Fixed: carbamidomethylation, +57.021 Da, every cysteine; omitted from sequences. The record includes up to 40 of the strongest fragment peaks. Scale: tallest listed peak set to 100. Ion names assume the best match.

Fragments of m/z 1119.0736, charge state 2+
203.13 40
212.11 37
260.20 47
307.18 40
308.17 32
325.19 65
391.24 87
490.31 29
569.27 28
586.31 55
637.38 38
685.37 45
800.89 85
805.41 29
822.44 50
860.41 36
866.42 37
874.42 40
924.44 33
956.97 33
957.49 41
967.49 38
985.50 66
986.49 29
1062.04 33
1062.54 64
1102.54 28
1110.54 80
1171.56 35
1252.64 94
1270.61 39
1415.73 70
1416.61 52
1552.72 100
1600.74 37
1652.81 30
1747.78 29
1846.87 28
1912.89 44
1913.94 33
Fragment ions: y_2 +LK (260.20) | y_3 +M (391.24) | y_4 +V (490.31) | y_5 +F (637.38) | y_8 +TND (967.49) | y_11 +GEV (1252.64) | y_13 +HY (1552.72) | y_17^2+ (956.97) | y_19^2+ +PL (1062.04) | b_2 +NP (212.11) | b_3 +L (325.19) | b_6 +GGF (586.31) | b_7 +V (685.37) | b_8 +H (822.44) | b_9 +Y (985.50) | b_11 +GE (1171.56) | b_12 +V (1270.61) | b_15 +TND (1600.74) | b_15^2+ (800.89) | b_16 +F (1747.78) | b_16^2+ (874.42) | b_17 +V (1846.87) | b_3-18 (307.18) | b_3-17 (308.17) | b_6-17 (569.27) | b_8-17 (805.41) | precursor-17^2+ (1110.54) | y_19^2+ iso1 (1062.54)
Candidate sequences: {"NPLGGFVHYGEVTNDFVMLK": 0.99}
Mods: none
Calculated monoisotopic mass: 2236.0987 Da
Explained intensity: 75%
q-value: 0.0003
Protein: Large ribosomal subunit protein uL3 (RPL3, P39023)
Species: Homo sapiens
Neutral mass: 2236.133 Da
Termini: one end was not made by the enzyme

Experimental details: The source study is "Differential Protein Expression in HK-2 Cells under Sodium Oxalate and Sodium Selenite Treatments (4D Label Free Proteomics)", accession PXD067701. This one is from Homo sapiens. Conditions of this sample: strain: HK-2; material: cells; treatment: sodium oxalate. Cleaved with trypsin. The peptide ions were fragmented by HCD; the mass spectrometer was Q Exactive.